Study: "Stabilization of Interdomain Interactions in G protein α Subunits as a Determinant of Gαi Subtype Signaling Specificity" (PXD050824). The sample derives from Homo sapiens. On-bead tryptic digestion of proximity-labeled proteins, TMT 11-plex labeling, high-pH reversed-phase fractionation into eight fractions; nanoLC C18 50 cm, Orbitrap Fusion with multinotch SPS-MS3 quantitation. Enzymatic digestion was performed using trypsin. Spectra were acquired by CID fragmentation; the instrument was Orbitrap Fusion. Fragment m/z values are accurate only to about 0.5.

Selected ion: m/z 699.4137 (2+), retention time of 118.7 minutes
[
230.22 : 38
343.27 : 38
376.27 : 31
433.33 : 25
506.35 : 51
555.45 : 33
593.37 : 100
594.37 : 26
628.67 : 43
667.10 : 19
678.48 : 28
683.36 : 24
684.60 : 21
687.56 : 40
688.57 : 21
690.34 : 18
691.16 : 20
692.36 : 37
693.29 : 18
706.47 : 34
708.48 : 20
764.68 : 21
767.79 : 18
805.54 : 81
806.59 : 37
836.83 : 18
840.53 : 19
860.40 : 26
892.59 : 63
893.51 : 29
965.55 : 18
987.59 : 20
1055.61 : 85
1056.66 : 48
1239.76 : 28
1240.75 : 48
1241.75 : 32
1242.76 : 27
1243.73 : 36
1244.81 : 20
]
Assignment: [TMT6plex]-LYSIVC[Carbamidomethyl]GK[TMT6plex]
Probability correct: 99%
Elemental formula: C58[13C]8H110N12[15N]2O16S
Cleavages seen: 6 of 7
Ions assigned: b1 at 343.27; y1 at 376.27; y2 at 433.33; b2 at 506.35; y3 or b3 at 593.37; a4 at 678.48; prec-H2O^2 at 690.34; y4 at 692.36; y4 iso1 at 693.29; b4 at 706.47; y5 at 805.54; y5 iso1 at 806.59; y6 at 892.59; y6 iso1 at 893.51; b6 at 965.55; y7 at 1055.61; y7 iso1 at 1056.66